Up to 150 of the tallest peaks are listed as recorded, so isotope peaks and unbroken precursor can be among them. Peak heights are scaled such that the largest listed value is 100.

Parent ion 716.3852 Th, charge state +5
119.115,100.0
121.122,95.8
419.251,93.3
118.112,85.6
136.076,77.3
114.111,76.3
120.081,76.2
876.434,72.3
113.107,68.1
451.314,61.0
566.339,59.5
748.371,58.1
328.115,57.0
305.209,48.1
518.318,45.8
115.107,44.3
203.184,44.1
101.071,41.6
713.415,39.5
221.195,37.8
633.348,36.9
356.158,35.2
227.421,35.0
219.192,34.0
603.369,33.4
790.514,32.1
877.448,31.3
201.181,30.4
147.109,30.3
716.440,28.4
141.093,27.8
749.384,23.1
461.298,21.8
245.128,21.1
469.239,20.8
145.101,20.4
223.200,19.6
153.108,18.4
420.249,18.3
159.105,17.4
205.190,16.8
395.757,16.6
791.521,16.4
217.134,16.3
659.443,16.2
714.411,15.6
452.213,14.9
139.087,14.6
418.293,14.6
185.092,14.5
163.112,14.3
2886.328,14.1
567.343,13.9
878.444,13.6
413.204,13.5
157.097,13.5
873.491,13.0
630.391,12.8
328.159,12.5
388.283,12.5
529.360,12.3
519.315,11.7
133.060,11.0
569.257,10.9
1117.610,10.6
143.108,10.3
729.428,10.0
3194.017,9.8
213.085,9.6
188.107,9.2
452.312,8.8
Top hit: (itraq8)-NVN(deam)DQPSGNLPFLK(itraq8)PDDIQYFDK(itraq8) 0.90
Modifications: an iTRAQ 8-plex tag on the N-terminus, deamidation on N3, an iTRAQ 8-plex tag on K14 and an iTRAQ 8-plex tag on K23 | Precursor mass error: +0.8 ppm | Backbone bonds with an ion: 8 of 22 | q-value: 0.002 | Precursor neutral mass: 3576.890 Da
Identified fragments:
- immonium Q, 101.071
- reporter ion, 113.107
- reporter ion, 114.111
- reporter ion, 115.107
- reporter ion, 118.112
- reporter ion, 119.115
- reporter ion, 121.122
- immonium Y, 136.076
- whole tag, 305.209
- b1, 419.251
- y1, 451.314
- internal-PSGNL, 469.239
- b2, 518.318
- y2, 566.339
- y2 isotope, 567.343
- b3, 633.348
- b4, 748.371
- b5, 876.434
- y6, 1117.610

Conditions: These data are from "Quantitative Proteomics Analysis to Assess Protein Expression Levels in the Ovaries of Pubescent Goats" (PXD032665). This sample is of Capra hircus origin. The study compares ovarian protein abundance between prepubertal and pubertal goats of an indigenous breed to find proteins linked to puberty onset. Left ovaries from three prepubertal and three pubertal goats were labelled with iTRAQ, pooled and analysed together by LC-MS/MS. Digest: trypsin. These spectra were measured on Q Exactive HF.